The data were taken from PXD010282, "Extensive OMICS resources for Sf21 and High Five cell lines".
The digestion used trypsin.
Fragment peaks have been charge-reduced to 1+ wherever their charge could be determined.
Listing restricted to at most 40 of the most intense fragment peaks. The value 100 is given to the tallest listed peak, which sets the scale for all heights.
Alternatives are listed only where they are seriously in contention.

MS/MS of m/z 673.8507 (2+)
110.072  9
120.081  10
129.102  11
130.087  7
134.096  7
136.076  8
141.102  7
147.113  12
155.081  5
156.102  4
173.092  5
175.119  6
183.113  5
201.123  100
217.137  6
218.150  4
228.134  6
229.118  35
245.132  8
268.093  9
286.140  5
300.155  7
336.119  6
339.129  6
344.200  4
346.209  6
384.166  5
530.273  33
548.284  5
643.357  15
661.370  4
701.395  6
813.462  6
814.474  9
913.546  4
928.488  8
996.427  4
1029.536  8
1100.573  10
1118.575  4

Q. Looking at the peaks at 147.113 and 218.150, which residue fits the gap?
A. Gap of 71.037 observed, consistent with residue mass 71.037 for alanine (A).

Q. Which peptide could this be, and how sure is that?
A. DIATDGLLW[Oxidation]GAAK [highly likely]

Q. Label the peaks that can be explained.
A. 147.113 -> y(1) | 218.150 -> y(2) | 346.209 -> y(4) | 548.284 -> y(5) | 661.370 -> y(6) | 1118.575 -> y(11) | 229.118 -> b(2) | 300.155 -> b(3) | 129.102 -> y(1)-H2O | 130.087 -> y(1)-NH3 | 928.488 -> y(9)-H2O | 1029.536 -> y(10)-H2O | 1100.573 -> y(11)-H2O | 201.123 -> a(2) | 155.081 -> AT-H2O internal | 173.092 -> AT internal | 286.140 -> DGL internal

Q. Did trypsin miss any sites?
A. None were missed.